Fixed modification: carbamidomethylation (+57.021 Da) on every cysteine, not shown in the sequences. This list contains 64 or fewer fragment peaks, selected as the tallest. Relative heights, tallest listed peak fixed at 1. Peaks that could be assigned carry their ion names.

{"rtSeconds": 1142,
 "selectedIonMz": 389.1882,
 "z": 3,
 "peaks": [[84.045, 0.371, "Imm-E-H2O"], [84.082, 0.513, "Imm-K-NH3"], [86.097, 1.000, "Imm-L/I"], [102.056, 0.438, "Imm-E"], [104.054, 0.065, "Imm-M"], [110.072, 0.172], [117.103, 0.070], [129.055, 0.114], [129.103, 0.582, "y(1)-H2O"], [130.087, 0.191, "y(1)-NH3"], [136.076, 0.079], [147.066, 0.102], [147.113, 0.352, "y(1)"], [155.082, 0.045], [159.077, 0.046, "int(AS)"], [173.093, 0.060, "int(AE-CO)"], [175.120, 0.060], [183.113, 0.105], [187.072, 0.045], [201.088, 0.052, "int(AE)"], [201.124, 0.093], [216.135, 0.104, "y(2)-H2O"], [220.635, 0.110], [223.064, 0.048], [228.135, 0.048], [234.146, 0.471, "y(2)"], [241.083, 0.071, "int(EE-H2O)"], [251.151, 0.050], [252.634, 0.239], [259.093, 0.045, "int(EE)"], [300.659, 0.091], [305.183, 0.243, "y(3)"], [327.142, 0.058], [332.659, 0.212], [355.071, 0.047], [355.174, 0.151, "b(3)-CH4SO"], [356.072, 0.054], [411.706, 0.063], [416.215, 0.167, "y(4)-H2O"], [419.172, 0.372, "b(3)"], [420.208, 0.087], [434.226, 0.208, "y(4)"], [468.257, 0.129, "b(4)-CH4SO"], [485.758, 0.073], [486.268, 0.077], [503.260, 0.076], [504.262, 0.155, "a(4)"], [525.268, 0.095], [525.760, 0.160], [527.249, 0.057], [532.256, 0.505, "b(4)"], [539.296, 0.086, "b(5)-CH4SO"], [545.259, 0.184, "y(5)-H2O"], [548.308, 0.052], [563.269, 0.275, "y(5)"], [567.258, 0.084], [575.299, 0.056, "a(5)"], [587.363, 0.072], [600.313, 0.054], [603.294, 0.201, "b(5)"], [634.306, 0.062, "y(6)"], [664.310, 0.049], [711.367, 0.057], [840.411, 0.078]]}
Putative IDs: {"M(ox)RDLAEEASK": "almost certain, 99%"}
PTMs: oxidation on M1 | Calculated monoisotopic mass: 1164.5445 Da | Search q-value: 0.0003 | Taxon: Sparus aurata | Stretches of unproven order: M1-D3

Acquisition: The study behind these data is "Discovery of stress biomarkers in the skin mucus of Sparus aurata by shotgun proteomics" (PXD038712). Source species: Sparus aurata. Experimental condition: material: skin mucus; treatment: hypoxia. Proteolytic enzyme: trypsin. For these measurements the instrument was Q Exactive.